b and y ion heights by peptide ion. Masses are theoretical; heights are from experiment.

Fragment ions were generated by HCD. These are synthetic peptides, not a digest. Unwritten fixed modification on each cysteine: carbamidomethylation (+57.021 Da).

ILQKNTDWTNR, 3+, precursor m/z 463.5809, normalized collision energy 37
175.119	32 (y1)
195.608	1 (y3^2)
227.175	12 (b2)
288.648	1 (y4^2)
289.162	21 (y2)
355.234	3 (b3)
390.210	65 (y3)
407.227	1 (b7^2)
483.329	1 (b4)
517.754	15 (y8^2)
576.289	100 (y4)
581.784	1 (y9^2)
597.372	2 (b5)
638.326	1 (y10^2)
691.316	24 (y5)
698.420	1 (b6)
792.363	29 (y6)
813.446	2 (b7)
906.406	56 (y7)
1034.501	20 (y8)
1162.560	1 (y9)

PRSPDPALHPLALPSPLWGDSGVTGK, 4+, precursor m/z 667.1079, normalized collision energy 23
147.113	1 (y1)
204.134	5 (y2)
305.182	10 (y3)
404.250	1 (y4)
418.231	1 (b12^3)
453.719	60 (y9^2)
455.926	2 (b13^3)
461.272	6 (y5)
486.257	3 (b9^2)
488.277	4 (b14^3)
510.261	1 (y10^2)
517.288	8 (b15^3)
548.304	9 (y6)
549.639	7 (b16^3)
553.273	9 (b5)
558.788	58 (y11^2)
587.333	8 (b17^3)
591.325	2 (b11^2)
626.844	8 (b12^2)
649.360	21 (b18^3)
650.830	5 (y13^2)
663.331	23 (y7)
668.367	9 (b19^3)
683.385	52 (b13^2)
706.709	1 (b20^3)
707.372	1 (y14^2)
720.352	90 (y8)
721.363	25 (b7)
731.912	1 (b14^2)
735.720	2 (b21^3)
775.428	94 (b15^2)
787.750	1 (b23^3)
821.432	1 (b24^3)
823.954	2 (b16^2)
834.447	2 (b8)
847.959	1 (y17^2)
880.496	100 (b17^2)
906.432	57 (y9)
971.506	2 (b9)
973.536	1 (b18^2)
1019.516	7 (y10)
1116.568	4 (y11)
1131.587	1 (b22^2)
1203.600	1 (y12)
1365.764	1 (b13)

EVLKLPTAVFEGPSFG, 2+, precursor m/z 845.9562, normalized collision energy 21
223.108	11 (y2)
229.118	10 (b2)
310.140	1 (y3)
342.202	10 (b3)
407.193	48 (y4)
464.214	77 (y5)
470.297	18 (b4)
476.297	1 (b9^2)
549.832	3 (b10^2)
583.381	47 (b5)
593.257	41 (y6)
614.353	5 (b11^2)
642.864	10 (b12^2)
675.359	3 (y13^2)
680.434	4 (b6)
691.390	6 (b13^2)
731.901	23 (y14^2)
734.906	17 (b14^2)
740.325	100 (y7)
781.482	7 (b7)
808.440	23 (b15^2)
839.393	23 (y8)
852.519	27 (b8)
910.430	7 (y9)
951.587	82 (b9)
1011.478	3 (y10)
1098.656	37 (b10)
1108.531	45 (y11)
1221.615	17 (y12)
1227.698	67 (b11)
1284.720	42 (b12)
1349.710	9 (y13)
1462.794	3 (y14)
1468.805	7 (b14)

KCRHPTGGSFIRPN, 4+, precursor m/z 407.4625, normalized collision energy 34
133.061	4 (y1)
230.114	40 (y2)
250.153	2 (y4^2)
289.133	1 (b2)
291.650	7 (b4^2)
323.687	2 (y5^2)
327.828	4 (b9^3)
340.176	2 (b5^2)
386.215	96 (y3)
390.700	8 (b6^2)
419.211	6 (b7^2)
445.234	6 (b3)
447.722	35 (b8^2)
466.579	5 (b12^3)
491.238	75 (b9^2)
499.299	100 (y4)
564.772	22 (b10^2)
582.293	18 (b4)
621.314	3 (b11^2)
646.367	7 (y5)
894.436	2 (b8)
981.468	2 (b9)

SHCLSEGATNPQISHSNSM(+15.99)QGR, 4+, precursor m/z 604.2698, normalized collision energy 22
225.098	3 (b2)
293.126	2 (b5^2)
357.647	1 (b6^2)
360.199	1 (y3)
385.129	1 (b3)
386.158	3 (b7^2)
421.677	11 (b8^2)
453.214	40 (y12^3)
466.704	1 (y8^2)
472.201	10 (b9^2)
491.228	10 (y13^3)
498.213	6 (b4)
510.220	3 (y9^2)
524.911	8 (y14^3)
529.222	7 (b10^2)
548.590	2 (y15^3)
566.762	5 (y10^2)
567.597	1 (y16^3)
585.245	3 (b5)
630.791	4 (y11^2)
641.778	1 (b12^2)
679.318	100 (y12^2)
728.313	1 (b20^3)
736.339	22 (y13^2)
741.836	2 (b14^2)
771.309	6 (b7)
786.863	14 (y14^2)
795.341	1 (y7)
822.381	2 (y15^2)
842.346	14 (b8)
850.892	5 (y16^2)
943.394	4 (b9)
1057.437	5 (b10)

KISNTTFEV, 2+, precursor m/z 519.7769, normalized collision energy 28
118.086	80 (y1)
242.186	5 (b2)
247.129	19 (y2)
323.182	3 (b6^2)
329.218	5 (b3)
394.197	8 (y3)
443.261	3 (b4)
461.237	3 (b8^2)
544.309	12 (b5)
645.357	58 (b6)
792.425	94 (b7)
921.468	100 (b8)

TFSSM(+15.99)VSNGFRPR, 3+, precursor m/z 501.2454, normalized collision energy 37
175.119	51 (y1)
249.123	59 (b2)
272.172	68 (y2)
316.685	11 (y5^2)
336.155	6 (b3)
373.706	28 (y6^2)
417.222	65 (y7^2)
428.273	7 (y3)
466.757	100 (y8^2)
540.274	30 (y9^2)
583.790	36 (y10^2)
627.306	78 (y11^2)
632.363	15 (y5)
746.406	15 (y6)
833.438	43 (y7)
932.506	11 (y8)

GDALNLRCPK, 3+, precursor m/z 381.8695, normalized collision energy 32
147.113	24 (y1)
173.056	32 (b2)
244.093	6 (b3)
244.166	28 (y2)
280.652	2 (y4^2)
337.194	13 (y5^2)
394.216	87 (y6^2)
404.196	12 (y3)
450.758	100 (y7^2)
486.276	76 (y8^2)
499.248	3 (b9^2)
543.790	6 (y9^2)
560.297	24 (y4)
673.381	27 (y5)
787.424	82 (y6)
900.508	5 (y7)

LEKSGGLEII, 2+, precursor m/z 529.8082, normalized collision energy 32
132.102	37 (y1)
243.134	20 (b2)
245.186	27 (y2)
343.198	2 (b7^2)
371.229	3 (b3)
374.229	1 (y3)
407.719	12 (b8^2)
458.261	4 (b4)
464.261	3 (b9^2)
473.266	4 (y9^2)
515.282	2 (b5)
572.304	53 (b6)
685.388	34 (b7)
814.430	100 (b8)
816.483	12 (y8)
927.515	21 (b9)
945.525	7 (y9)

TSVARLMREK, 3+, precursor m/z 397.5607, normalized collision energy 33
147.113	3 (y1)
189.087	9 (b2)
276.155	1 (y2)
314.692	1 (b6^2)
416.745	8 (y6^2)
432.257	2 (y3)
452.263	29 (y7^2)
458.263	3 (b8^2)
501.797	68 (y8^2)
522.785	1 (b9^2)
545.313	100 (y9^2)
563.297	3 (y4)
676.381	5 (y5)

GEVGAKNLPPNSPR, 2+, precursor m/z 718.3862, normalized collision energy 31
175.119	3 (y1)
187.071	8 (b2)
272.172	5 (y2)
286.140	3 (b3)
343.161	4 (b4)
359.204	3 (y3)
414.198	12 (b5)
473.247	1 (y4)
511.791	8 (y9^2)
542.293	3 (b6)
547.309	4 (y10^2)
570.299	10 (y5)
575.820	9 (y11^2)
625.354	23 (y12^2)
656.336	11 (b7)
667.352	100 (y6)
769.420	24 (b8)
780.436	18 (y7)
866.473	2 (b9)
894.479	41 (y8)
1022.574	14 (y9)
1093.611	3 (y10)
1150.633	11 (y11)
1164.601	2 (b12)
1249.701	1 (y12)